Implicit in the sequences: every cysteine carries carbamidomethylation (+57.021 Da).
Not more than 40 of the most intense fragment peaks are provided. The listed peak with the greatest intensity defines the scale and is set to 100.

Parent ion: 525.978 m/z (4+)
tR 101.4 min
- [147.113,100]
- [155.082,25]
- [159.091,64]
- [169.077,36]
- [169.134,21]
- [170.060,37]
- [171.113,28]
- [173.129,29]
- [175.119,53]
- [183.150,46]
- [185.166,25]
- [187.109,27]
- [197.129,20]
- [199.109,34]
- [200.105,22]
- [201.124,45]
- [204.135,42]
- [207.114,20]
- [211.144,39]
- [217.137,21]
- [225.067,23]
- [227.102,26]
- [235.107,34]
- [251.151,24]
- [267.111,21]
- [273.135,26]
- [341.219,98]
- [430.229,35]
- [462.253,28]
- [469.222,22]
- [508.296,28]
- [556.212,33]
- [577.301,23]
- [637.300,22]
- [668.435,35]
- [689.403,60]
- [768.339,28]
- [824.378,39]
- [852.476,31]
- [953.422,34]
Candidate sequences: {"NWDDM[Oxidation]AHVWDHTFGPEK": "90%"}
Modified residues: oxidation on M5 | Formula: C94H125N25O29S | Calculated monoisotopic mass: 2099.8796 Da | Explained intensity: 20% | Backbone bonds with an ion: 4 of 16 | Protein: Actin-related protein 2 (arx-2, P53489) | Location: 81-97 | Protein's organism: Caenorhabditis elegans | Observed mass: 2099.883 Da | Stretches of unproven order: N1-T12, P15-E16
Interpreted peaks:
y1	147.11
immonium W	159.09
y3 2+	187.11
a2	273.14
y4	430.23
y5	577.30

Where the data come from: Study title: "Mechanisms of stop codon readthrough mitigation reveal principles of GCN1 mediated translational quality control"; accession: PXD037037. Species listed for the study: Caenorhabditis elegans and Homo sapiens. Peptides were generated by digestion with trypsin. Run on Q Exactive HF, fragmented with HCD.